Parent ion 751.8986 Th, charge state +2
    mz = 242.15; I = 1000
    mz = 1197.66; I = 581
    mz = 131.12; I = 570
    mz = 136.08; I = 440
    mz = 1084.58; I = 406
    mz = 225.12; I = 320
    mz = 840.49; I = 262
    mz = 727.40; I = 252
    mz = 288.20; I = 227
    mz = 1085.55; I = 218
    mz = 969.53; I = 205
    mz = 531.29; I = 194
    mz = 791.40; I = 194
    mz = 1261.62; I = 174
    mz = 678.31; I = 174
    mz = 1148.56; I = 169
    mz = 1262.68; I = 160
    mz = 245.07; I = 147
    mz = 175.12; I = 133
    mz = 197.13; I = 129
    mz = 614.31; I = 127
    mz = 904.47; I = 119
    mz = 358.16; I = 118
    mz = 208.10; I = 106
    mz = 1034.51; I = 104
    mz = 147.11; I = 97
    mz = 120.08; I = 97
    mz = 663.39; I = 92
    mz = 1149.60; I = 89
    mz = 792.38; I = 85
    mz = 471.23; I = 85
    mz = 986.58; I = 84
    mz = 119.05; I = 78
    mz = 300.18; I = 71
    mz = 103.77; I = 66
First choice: LQIDELLM(ox)NELR (confidence 0.99)
Theoretical neutral mass: 1501.7810 Da | Mass error: +1.1 ppm | Protein match: Signal recognition particle protein (ffh, A0A0H2UQC2) | Residues: 196-207 | Neutral mass: 1501.783 Da | Order not fixed by the main ion series: L1-Q2, D4-L6, N9-E10
Fragment matches: 175.12 = y(1) | 225.12 = b(2)-NH3 | 242.15 = b(2) | 288.20 = y(2) | 358.16 = int(IDE) | 531.29 = y(4) | 678.31 = y(5) | 791.40 = y(6) | 840.49 = y(7)-CH4SO | 969.53 = y(8)-CH4SO | 1148.56 = y(9) | 1261.62 = y(10)

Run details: Material from Streptococcus pneumoniae TIGR4 was analysed. Sample details: strain: TIGR4; material: purified 70S ribosome; genotype: wild type; extract: in-gel trypsin digest, three gel slices. Protein digestion was performed with trypsin. Spectra from Q Exactive HF.